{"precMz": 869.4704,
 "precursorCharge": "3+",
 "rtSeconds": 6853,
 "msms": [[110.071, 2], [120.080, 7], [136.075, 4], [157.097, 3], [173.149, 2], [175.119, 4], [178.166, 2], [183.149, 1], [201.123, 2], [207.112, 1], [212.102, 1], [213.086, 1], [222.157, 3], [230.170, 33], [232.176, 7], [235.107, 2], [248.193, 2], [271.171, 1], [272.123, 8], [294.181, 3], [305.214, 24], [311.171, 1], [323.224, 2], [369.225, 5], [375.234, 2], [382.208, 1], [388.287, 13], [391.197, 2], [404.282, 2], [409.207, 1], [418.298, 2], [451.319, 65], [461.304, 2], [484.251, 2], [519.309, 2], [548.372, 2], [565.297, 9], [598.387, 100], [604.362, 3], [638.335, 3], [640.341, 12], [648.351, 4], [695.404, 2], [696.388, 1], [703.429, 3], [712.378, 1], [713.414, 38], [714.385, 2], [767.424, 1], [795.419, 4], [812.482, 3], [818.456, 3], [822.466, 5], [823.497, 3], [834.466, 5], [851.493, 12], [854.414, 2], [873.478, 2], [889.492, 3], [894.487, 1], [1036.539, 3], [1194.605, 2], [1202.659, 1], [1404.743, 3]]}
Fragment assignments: 175.119 [y(1) +R] | 873.478 [y(9)] | 1036.539 [y(10) +Y] | 1194.605 [y(12) +SA] | 1404.743 [y(14) +PL] | 604.362 [b(3) +[TMTpro]-DAL] | 703.429 [b(4) +V] | 818.456 [b(5) +N[Deamidated]] | 889.492 [b(6) +A] | 1202.659 [b(9) +VVD] | 136.075 [imm. Y] | 305.214 [tag ion]
First choice: [TMTpro]-DALVN[Deamidated]AVVDPLSAYSSAVASVPR
P(correct): 80%
Could also be: none of these [20%]

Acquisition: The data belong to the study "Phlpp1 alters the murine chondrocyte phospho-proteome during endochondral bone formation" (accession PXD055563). This one is from Mus musculus. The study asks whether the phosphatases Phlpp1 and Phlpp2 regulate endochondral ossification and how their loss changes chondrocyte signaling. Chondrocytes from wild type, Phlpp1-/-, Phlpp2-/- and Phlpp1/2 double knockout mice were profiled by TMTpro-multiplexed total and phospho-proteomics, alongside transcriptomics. Sample conditions: material: chondrocytes; extract: total protein (unenriched); fraction: 03. enzyme=trypsin. MS/MS acquired on Orbitrap Fusion Lumos.